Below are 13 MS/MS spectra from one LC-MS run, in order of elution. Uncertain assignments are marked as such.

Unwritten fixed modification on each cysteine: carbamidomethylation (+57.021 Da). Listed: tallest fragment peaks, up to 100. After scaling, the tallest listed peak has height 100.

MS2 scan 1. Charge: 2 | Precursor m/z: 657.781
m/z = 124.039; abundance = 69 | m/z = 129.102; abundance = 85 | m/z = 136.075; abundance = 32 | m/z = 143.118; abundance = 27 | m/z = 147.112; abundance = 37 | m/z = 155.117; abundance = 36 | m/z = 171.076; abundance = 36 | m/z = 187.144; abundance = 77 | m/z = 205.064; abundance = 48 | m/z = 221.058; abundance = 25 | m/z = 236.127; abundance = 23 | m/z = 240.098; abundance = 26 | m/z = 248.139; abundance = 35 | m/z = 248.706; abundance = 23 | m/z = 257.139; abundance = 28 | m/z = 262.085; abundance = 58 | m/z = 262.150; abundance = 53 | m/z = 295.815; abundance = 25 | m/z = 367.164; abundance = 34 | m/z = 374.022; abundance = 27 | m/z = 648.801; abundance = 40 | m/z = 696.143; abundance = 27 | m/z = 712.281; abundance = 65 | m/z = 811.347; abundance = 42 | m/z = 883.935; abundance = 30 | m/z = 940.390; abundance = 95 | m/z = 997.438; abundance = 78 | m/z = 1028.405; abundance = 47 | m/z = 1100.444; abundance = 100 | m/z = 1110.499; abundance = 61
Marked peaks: 147.112 -> y(1), 367.164 -> y(3), 712.281 -> y(6), 811.347 -> y(7), 940.390 -> y(8), 1110.499 -> y(10), 205.064 -> b(2), 262.085 -> b(3), 129.102 -> y(1)-H2O
Top hit: GM(ox)GIEVDETM(diox)GK - 75%
Measured neutral mass: 1313.547 Da

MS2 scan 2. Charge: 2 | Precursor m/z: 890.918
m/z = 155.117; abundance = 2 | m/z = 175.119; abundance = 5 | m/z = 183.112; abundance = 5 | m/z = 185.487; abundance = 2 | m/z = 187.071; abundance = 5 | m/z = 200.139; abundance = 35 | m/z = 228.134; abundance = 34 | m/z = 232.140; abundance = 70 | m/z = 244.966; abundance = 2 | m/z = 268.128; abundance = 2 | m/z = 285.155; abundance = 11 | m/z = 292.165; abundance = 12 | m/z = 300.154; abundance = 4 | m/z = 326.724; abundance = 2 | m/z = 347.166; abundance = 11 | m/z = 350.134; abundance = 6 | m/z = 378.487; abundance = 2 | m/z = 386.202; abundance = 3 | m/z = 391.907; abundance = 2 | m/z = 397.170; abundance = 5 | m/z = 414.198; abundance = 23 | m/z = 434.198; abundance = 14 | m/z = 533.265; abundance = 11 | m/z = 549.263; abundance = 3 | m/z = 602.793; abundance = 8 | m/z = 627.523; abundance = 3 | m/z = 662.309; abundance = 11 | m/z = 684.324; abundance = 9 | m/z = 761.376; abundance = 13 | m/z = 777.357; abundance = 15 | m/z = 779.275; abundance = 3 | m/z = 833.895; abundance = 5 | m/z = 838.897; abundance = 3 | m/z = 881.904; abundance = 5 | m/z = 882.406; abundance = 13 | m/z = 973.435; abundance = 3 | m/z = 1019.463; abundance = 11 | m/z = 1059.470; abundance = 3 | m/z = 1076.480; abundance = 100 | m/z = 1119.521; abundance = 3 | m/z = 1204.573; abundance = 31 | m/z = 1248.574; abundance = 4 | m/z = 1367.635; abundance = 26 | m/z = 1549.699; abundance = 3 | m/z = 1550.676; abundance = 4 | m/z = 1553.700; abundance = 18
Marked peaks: 175.119 -> y(1), 232.140 -> y(2), 347.166 -> y(3), 434.198 -> y(4), 533.265 -> y(5), 662.309 -> y(6), 761.376 -> y(7), 1019.463 -> y(9), 1076.480 -> y(10), 1204.573 -> y(11), 602.793 -> y(11) 2+, 1367.635 -> y(12), 684.324 -> y(12) 2+, 1553.700 -> y(14), 777.357 -> y(14) 2+, 833.895 -> y(15) 2+, 228.134 -> b(2), 285.155 -> b(3), 414.198 -> b(4), 1119.521 -> b(10), 1248.574 -> b(11), 1549.699 -> b(14), 268.128 -> b(3)-NH3, 397.170 -> b(4)-NH3, 200.139 -> a(2), 386.202 -> a(4), 881.904 -> precursor-H2O 2+, 882.406 -> precursor-NH3 2+, 187.071 -> int. GE, 292.165 -> int. YK, 300.154 -> int. LGE, 350.134 -> int. GEY
Top hit: NLGEYKGEEVEVSN(deam)GR - 99%
PTMs: deamidation on N14
Elemental formula: C74H117N21O30
Explained intensity: 93%
Backbone bonds with an ion: 14 of 15
Measured neutral mass: 1779.821 Da

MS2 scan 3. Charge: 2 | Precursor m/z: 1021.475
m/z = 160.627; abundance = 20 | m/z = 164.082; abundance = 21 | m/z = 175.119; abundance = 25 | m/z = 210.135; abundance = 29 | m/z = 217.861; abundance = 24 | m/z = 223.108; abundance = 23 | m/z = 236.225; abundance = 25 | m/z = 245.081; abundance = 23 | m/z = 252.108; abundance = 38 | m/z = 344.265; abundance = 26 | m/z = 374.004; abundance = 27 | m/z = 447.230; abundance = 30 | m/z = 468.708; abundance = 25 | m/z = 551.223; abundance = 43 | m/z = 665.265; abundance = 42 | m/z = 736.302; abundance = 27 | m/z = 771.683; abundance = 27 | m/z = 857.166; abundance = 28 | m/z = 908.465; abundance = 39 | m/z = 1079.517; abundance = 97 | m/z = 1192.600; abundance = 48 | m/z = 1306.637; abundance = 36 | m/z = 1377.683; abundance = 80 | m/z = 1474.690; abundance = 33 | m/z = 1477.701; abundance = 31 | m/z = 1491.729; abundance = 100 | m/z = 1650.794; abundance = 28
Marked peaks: 175.119 -> y(1), 447.230 -> y(4), 908.465 -> y(8), 1079.517 -> y(10), 1192.600 -> y(11), 1306.637 -> y(12), 1377.683 -> y(13), 1491.729 -> y(14), 551.223 -> b(4), 665.265 -> b(5), 736.302 -> b(6), 1474.690 -> y(14)-NH3, 223.108 -> a(2), 252.108 -> int. HN
Top hit: SYYHNANLGNANIYSANR - 90%
PTMs: none
Elemental formula: C88H128N28O29
Explained intensity: 67%
Backbone bonds with an ion: 8 of 17
Measured neutral mass: 2040.935 Da
Peptide ends: one end was not made by the enzyme

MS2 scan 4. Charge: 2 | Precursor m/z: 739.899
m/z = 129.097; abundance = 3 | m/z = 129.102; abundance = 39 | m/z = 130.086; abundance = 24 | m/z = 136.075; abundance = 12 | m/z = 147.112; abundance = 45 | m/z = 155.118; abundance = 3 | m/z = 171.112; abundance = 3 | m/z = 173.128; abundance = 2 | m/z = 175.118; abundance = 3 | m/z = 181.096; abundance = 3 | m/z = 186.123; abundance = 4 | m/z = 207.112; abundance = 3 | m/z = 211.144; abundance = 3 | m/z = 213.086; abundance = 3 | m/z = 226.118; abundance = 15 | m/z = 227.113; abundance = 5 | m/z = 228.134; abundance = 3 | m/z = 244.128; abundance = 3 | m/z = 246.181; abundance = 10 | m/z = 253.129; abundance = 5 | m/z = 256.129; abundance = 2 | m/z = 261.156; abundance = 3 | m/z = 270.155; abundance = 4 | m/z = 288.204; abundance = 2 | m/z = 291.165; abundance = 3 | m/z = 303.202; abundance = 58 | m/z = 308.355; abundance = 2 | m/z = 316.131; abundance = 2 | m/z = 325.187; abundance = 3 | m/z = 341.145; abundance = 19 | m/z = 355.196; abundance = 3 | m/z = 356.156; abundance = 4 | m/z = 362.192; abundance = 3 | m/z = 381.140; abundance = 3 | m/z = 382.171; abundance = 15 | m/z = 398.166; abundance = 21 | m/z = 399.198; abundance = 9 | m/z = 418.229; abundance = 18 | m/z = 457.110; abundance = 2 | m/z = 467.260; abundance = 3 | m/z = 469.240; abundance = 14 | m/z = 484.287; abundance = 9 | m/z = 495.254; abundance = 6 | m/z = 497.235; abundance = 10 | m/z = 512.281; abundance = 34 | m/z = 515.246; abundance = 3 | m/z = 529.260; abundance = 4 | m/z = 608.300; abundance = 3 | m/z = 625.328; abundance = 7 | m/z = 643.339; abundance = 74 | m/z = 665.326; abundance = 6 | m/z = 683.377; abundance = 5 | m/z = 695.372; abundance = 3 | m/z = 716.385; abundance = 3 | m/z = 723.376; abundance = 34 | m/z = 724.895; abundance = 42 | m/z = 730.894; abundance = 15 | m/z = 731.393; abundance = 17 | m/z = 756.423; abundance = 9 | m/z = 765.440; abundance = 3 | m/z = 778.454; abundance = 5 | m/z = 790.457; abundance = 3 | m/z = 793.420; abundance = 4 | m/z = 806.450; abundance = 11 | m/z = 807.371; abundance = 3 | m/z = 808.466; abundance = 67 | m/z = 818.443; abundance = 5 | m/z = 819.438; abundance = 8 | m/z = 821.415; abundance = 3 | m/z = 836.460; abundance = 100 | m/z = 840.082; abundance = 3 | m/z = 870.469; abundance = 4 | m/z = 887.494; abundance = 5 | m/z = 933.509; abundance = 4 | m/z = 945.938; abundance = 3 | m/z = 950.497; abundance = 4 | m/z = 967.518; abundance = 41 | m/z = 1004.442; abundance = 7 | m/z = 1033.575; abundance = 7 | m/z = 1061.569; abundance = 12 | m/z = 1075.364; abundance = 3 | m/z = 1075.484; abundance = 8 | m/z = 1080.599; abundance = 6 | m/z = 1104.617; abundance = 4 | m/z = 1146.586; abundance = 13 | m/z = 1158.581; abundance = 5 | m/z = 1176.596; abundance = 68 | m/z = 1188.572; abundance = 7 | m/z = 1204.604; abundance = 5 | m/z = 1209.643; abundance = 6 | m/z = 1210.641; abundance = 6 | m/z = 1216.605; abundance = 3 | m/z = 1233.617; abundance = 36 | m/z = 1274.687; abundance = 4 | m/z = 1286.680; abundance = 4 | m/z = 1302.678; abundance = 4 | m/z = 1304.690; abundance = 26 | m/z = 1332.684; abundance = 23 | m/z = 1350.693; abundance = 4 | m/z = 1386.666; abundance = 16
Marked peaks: 147.112 -> y(1), 246.181 -> y(2), 303.202 -> y(3), 418.229 -> y(4), 643.339 -> y(6), 756.423 -> y(7), 870.469 -> y(8), 967.518 -> y(9), 1080.599 -> y(10), 1209.643 -> y(11), 683.377 -> y(12) 2+, 270.155 -> b(2), 399.198 -> b(3), 512.281 -> b(4), 723.376 -> b(6), 362.192 -> b(6) 2+, 836.460 -> b(7), 933.509 -> b(8), 467.260 -> b(8) 2+, 1061.569 -> b(9), 1176.596 -> b(10), 1233.617 -> b(11), 1332.684 -> b(12), 129.102 -> y(1)-H2O, 130.086 -> y(1)-NH3, 529.260 -> y(5)-NH3, 625.328 -> y(6)-H2O, 950.497 -> y(9)-NH3, 253.129 -> b(2)-NH3, 382.171 -> b(3)-NH3, 495.254 -> b(4)-NH3, 818.443 -> b(7)-H2O, 819.438 -> b(7)-NH3, 1158.581 -> b(10)-H2O, 484.287 -> a(4), 808.466 -> a(7), 1033.575 -> a(9), 1304.690 -> a(12), 730.894 -> precursor-H2O 2+, 731.393 -> precursor-NH3 2+, 211.144 -> int. LP, 226.118 -> int. PQ, 228.134 -> int. NL, 325.187 -> int. LPN, 341.145 -> int. PQD, 398.166 -> int. PQDG, 497.235 -> int. PQDGV, 665.326 -> int. PNLPQD, 1210.641 -> y(11) iso1
Top hit: (+26)-SRELPNLPQDGVK - 85%
PTMs: an acetaldehyde adduct on the N-terminus
Explained intensity: 78%
Backbone bonds with an ion: 12 of 12
Measured neutral mass: 1477.783 Da

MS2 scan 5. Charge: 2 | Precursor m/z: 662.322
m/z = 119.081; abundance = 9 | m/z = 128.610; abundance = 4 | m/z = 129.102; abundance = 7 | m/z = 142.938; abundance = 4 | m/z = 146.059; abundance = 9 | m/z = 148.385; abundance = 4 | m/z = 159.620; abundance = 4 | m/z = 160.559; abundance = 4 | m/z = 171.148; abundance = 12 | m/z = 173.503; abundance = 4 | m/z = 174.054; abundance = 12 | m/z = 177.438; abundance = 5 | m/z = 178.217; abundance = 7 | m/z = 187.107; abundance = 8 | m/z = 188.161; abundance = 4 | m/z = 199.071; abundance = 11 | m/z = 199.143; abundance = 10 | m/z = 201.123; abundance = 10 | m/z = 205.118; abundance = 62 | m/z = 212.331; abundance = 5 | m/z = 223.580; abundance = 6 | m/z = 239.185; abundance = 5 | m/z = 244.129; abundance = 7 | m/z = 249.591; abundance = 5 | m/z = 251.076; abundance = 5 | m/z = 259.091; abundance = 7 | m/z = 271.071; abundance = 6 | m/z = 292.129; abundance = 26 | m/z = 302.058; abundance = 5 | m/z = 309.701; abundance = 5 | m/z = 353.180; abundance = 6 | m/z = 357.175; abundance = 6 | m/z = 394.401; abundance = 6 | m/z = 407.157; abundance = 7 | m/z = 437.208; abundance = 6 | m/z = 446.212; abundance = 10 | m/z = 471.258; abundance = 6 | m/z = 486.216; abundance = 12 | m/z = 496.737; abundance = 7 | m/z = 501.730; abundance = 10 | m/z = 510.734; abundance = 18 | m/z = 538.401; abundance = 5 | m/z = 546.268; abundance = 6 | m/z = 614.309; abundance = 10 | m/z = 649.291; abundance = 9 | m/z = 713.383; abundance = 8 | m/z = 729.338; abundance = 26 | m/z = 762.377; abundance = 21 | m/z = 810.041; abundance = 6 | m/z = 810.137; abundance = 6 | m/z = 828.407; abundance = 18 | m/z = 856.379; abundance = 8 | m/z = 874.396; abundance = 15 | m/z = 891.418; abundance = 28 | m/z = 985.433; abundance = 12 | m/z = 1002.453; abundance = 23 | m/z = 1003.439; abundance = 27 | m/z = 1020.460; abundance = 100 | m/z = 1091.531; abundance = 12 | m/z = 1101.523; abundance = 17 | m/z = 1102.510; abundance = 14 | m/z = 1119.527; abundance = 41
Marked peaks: 205.118 -> y(2), 292.129 -> b(2), 407.157 -> b(3), 649.291 -> b(5), 762.377 -> b(6), 891.418 -> b(7), 446.212 -> b(7) 2+, 1020.460 -> b(8), 510.734 -> b(8) 2+, 1119.527 -> b(9), 187.107 -> y(2)-H2O, 874.396 -> b(7)-NH3, 437.208 -> b(7)-H2O 2+, 1002.453 -> b(8)-H2O, 1003.439 -> b(8)-NH3, 501.730 -> b(8)-H2O 2+, 1101.523 -> b(9)-H2O, 1102.510 -> b(9)-NH3, 1091.531 -> a(9), 171.148 -> int. VV-CO, 199.143 -> int. VV, 244.129 -> int. DK, 259.091 -> int. EE, 357.175 -> int. NLE, 471.258 -> int. DKNL, 486.216 -> int. NLEE
Top hit: TW(kyn)DKNLEEVVS - 90%
PTMs: oxidation to kynurenine on W2
Elemental formula: C57H90N14O22
Explained intensity: 66%
Backbone bonds with an ion: 7 of 10
Measured neutral mass: 1322.629 Da

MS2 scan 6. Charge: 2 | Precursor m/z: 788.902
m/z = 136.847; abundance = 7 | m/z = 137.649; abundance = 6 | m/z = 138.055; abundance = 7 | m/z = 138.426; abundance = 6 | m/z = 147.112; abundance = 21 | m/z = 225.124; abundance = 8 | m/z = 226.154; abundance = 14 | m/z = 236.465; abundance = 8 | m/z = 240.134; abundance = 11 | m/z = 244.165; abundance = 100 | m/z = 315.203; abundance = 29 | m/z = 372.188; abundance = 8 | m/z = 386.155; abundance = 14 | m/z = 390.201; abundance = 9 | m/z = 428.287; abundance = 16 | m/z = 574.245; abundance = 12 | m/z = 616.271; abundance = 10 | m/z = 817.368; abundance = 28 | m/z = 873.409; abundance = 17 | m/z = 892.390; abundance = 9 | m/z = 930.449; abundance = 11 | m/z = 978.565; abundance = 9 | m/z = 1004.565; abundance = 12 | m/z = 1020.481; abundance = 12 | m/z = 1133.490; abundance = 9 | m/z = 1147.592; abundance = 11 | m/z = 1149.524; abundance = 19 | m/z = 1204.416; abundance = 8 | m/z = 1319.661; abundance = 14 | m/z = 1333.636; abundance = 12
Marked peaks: 147.112 -> y(1), 244.165 -> y(2), 315.203 -> y(3), 428.287 -> y(4), 1319.661 -> y(11), 574.245 -> b(5), 873.409 -> b(7), 1020.481 -> b(8), 1149.524 -> b(9), 1333.636 -> b(11), 226.154 -> y(2)-H2O, 240.134 -> b(2)-H2O, 372.188 -> int. LFE-H2O, 390.201 -> int. LFE
Top hit: KESNDWLFEIAPK - 99%
PTMs: none
Elemental formula: C73H109N17O22
Explained intensity: 65%
Backbone bonds with an ion: 8 of 12
Measured neutral mass: 1575.789 Da
Peptide ends: one end was not made by the enzyme

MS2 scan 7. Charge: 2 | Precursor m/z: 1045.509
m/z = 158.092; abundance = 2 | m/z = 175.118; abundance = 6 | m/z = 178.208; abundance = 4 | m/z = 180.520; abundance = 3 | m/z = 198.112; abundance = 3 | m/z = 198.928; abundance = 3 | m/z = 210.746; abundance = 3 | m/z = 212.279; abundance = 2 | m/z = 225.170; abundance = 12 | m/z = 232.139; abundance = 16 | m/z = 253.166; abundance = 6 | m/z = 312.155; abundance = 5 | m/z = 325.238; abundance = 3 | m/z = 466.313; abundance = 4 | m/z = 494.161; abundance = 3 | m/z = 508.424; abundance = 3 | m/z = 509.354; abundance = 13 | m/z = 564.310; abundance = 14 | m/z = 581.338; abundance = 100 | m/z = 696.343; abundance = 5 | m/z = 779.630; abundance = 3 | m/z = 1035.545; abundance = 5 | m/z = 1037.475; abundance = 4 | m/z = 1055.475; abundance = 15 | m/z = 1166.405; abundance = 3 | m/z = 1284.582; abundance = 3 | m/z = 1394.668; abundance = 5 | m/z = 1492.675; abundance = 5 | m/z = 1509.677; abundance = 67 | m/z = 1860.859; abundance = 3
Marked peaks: 175.118 -> y(1), 232.139 -> y(2), 696.343 -> y(5), 1055.475 -> y(8), 1509.677 -> y(12), 466.313 -> b(4), 581.338 -> b(5), 1035.545 -> b(9), 1394.668 -> b(12), 158.092 -> y(1)-NH3, 253.166 -> b(2)-NH3, 564.310 -> b(5)-NH3, 312.155 -> int. PVD
Top hit: RLPVDPEIDETEVFW(diox)GR - 40%
Measured neutral mass: 2089.003 Da

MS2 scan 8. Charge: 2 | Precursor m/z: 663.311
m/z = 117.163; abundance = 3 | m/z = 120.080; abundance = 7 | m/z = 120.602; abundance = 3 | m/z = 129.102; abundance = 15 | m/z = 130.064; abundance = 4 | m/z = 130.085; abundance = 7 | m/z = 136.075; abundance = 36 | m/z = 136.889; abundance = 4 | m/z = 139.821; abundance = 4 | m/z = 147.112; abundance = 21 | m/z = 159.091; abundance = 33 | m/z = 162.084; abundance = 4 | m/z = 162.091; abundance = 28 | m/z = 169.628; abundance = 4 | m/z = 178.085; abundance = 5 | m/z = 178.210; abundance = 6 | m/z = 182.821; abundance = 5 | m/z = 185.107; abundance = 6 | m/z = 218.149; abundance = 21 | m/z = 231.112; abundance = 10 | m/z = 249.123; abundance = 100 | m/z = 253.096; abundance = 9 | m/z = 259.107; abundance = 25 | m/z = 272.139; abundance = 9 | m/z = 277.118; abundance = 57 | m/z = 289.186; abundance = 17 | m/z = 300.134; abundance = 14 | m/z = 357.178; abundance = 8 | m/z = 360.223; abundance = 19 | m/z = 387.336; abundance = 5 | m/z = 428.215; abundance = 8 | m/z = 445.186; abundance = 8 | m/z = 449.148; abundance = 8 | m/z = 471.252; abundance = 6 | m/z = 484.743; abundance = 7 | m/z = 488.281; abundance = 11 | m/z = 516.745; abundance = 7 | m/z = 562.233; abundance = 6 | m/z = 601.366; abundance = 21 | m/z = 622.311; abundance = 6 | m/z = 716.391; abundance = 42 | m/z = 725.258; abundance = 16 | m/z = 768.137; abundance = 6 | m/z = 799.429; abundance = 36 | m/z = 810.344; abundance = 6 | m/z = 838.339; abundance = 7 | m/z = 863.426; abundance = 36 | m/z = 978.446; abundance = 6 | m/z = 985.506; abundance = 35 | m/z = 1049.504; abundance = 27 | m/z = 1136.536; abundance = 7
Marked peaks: 147.112 -> y(1), 218.149 -> y(2), 289.186 -> y(3), 360.223 -> y(4), 488.281 -> y(5), 601.366 -> y(6), 716.391 -> y(7), 863.426 -> y(8), 1049.504 -> y(9), 1136.536 -> y(10), 277.118 -> b(2), 725.258 -> b(5), 838.339 -> b(6), 129.102 -> y(1)-H2O, 130.085 -> y(1)-NH3, 471.252 -> y(5)-NH3, 799.429 -> y(8)-CH4SO, 985.506 -> y(9)-CH4SO, 516.745 -> y(9)-NH3 2+, 259.107 -> b(2)-H2O, 445.186 -> b(3)-H2O, 162.091 -> a(1), 249.123 -> a(2), 810.344 -> a(6), 357.178 -> int. DIQ, 428.215 -> int. DIQA, 449.148 -> int. WM(ox)D, 562.233 -> int. WM(ox)DI, 136.075 -> imm(Y), 159.091 -> imm(W)
Top hit: (+26)-YSWM(ox)DIQAAAK - 85%
PTMs: an acetaldehyde adduct on the N-terminus and oxidation on M4
Explained intensity: 84%
Backbone bonds with an ion: 10 of 10
Measured neutral mass: 1324.607 Da

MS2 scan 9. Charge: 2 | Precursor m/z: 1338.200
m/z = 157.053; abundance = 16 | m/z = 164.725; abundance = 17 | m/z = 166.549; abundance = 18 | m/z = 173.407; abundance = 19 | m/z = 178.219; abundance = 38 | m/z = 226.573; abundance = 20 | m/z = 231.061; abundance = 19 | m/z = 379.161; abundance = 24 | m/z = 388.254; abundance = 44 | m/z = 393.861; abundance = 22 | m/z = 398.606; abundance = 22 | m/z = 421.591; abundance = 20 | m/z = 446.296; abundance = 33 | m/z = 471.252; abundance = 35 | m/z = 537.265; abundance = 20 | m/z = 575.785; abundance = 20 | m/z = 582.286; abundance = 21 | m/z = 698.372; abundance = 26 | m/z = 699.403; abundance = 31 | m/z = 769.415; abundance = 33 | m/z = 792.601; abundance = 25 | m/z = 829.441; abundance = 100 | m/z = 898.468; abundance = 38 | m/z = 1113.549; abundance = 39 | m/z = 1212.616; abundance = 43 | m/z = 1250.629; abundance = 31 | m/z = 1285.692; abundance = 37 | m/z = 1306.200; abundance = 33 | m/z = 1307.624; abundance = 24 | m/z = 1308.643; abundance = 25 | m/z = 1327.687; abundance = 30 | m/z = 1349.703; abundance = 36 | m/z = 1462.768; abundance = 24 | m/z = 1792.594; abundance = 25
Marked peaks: 446.296 -> y(4), 1250.629 -> y(11), 1349.703 -> y(12), 1462.768 -> y(13), 471.252 -> b(4), 698.372 -> b(6), 769.415 -> b(7), 898.468 -> b(8), 1113.549 -> b(10), 1212.616 -> b(11), 1285.692 -> y(12)-CH4SO, 582.286 -> b(5)-NH3
Top hit: KVQDQVAESQVIVEETM(ox)QGISIVK as its M+1 isotope - 90%
PTMs: oxidation on M17
Elemental formula: C114H196N30O41S
Explained intensity: 39%
Backbone bonds with an ion: 9 of 23
Measured neutral mass: 2674.385 Da (M+1 peak)

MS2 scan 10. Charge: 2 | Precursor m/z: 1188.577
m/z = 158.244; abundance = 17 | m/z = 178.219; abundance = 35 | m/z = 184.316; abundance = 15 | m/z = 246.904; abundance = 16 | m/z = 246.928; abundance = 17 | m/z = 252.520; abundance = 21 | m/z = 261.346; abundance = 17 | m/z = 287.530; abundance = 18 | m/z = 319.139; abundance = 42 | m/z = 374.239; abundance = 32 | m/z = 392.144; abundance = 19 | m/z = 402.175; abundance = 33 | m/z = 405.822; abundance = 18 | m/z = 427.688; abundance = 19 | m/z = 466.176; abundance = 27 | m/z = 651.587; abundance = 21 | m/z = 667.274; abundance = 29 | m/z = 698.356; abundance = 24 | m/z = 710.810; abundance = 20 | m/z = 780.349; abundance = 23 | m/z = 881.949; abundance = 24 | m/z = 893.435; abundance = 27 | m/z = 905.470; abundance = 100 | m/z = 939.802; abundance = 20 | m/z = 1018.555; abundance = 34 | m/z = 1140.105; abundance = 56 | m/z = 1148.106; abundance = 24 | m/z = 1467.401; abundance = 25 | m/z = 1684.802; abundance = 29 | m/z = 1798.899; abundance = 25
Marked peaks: 374.239 -> y(3), 905.470 -> y(8), 1018.555 -> y(9), 1684.802 -> y(15), 319.139 -> b(3), 466.176 -> b(4), 402.175 -> b(4)-CH4SO
Top hit: GFNM(ox)IIDGELDHLP(ox)EAAFNLK - 35%
Measured neutral mass: 2375.139 Da

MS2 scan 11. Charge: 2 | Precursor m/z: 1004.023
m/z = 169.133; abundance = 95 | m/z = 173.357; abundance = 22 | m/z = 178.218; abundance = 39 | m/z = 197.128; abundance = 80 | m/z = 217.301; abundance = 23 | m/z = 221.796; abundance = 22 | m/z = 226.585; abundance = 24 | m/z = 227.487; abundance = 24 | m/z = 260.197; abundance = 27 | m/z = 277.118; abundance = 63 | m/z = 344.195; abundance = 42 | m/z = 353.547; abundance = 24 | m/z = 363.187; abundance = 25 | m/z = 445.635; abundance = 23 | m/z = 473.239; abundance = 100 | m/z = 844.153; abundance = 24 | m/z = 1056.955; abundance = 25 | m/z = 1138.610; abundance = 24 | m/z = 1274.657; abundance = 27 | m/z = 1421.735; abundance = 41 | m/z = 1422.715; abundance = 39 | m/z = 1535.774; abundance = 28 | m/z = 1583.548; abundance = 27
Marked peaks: 260.197 -> y(2), 1274.657 -> y(11), 1421.735 -> y(12), 197.128 -> b(2), 344.195 -> b(3), 473.239 -> b(4), 169.133 -> a(2), 277.118 -> int. FE
Top hit: (+26)-AVFEIFENETDAKNIIK - 35%
Measured neutral mass: 2006.031 Da

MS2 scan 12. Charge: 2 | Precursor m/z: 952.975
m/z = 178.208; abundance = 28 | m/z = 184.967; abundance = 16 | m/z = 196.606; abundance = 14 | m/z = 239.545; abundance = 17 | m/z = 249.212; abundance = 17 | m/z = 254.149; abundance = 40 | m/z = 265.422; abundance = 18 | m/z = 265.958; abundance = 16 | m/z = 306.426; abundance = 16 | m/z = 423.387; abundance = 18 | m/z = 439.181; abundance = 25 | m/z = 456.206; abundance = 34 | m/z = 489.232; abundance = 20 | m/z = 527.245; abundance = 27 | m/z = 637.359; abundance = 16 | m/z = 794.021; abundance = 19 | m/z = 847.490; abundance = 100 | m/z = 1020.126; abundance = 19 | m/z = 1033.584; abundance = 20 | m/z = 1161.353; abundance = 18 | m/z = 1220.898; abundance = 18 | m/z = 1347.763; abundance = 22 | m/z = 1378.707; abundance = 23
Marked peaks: 637.359 -> y(5), 847.490 -> y(7), 1033.584 -> y(9), 1378.707 -> y(12), 254.149 -> b(2), 456.206 -> b(4), 527.245 -> b(5), 439.181 -> b(4)-NH3, 489.232 -> int. PIYD
Top hit: (+26)-INSDASEESVPIYDVLK - 35%
Measured neutral mass: 1903.935 Da

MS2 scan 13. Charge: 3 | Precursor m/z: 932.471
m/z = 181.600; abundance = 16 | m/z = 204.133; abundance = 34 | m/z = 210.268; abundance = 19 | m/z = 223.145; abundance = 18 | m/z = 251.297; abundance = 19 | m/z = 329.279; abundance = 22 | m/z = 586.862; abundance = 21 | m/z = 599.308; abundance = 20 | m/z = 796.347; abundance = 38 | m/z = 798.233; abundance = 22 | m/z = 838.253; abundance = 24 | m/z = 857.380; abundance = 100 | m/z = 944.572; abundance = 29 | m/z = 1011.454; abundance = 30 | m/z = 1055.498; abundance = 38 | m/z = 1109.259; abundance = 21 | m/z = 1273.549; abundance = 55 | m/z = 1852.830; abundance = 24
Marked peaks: 204.133 -> y(2), 944.572 -> y(9), 857.380 -> b(7), 1011.454 -> b(9), 1273.549 -> b(11), 796.347 -> b(14) 2+
Top hit: (+26)-MGVREEEPGFDFNGFLKEVIASIGK - 35%
Measured neutral mass: 2794.391 Da

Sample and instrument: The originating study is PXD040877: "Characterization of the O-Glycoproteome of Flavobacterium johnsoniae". Source organism: Flavobacterium johnsoniae UW101. The sample: strain: UW101; extract: SDS-PAGE gel bands, trypsin digest. Enzyme used for proteolysis: trypsin. The experiment used Orbitrap Fusion Lumos as its mass spectrometer.